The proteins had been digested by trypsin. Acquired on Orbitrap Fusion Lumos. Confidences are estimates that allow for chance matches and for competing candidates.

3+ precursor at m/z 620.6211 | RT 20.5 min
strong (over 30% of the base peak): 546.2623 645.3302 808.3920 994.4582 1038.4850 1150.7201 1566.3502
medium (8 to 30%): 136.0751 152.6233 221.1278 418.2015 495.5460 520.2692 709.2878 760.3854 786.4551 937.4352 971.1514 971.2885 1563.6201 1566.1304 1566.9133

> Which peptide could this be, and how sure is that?
QAEHNEITEYVQQDR [99%]

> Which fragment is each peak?
imm(Y) = 136.0751, y3+ = 418.2015, y4+ = 546.2623, y5+ = 645.3302, b6+ = 709.2878, y6+ = 808.3920, y7+ = 937.4352, y8+ = 1038.4850

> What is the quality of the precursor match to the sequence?
Computed m/z 620.6221, giving -1.7 ppm error.